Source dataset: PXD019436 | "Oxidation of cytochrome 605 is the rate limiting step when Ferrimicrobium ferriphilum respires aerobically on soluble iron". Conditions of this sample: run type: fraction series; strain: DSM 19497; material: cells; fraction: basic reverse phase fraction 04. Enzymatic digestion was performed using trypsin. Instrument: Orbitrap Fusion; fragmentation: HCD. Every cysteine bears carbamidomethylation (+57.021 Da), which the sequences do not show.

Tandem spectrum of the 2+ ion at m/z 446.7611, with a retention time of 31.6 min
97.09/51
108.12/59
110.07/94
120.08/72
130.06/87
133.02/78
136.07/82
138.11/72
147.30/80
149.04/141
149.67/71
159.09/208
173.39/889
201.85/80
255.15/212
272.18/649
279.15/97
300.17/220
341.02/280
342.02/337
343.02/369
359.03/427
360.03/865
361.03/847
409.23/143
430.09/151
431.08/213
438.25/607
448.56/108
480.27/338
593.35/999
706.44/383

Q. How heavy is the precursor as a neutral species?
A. Using (m/z − 1.00728) × 2, the mass is 891.508 Da.

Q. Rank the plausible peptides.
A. WLLAHPR (confidence 99%)

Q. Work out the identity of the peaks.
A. 110.07 = imm H | 159.09 = imm W | 255.15 = y2-NH3 | 272.18 = y2 | 300.17 = b2 | 409.23 = y3 | 438.25 = prec-NH3(2+) | 480.27 = y4 | 593.35 = y5 | 706.44 = y6

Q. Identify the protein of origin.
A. Integrase core domain protein (FEAC_30040, A0A0D8FQ37), residues 297 to 303; the same sequence is also encoded elsewhere (other genes: 2).

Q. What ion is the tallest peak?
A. m/z 593.35, ion y5, the last 5 residues (LAHPR), charge 1+.

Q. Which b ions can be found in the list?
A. b2.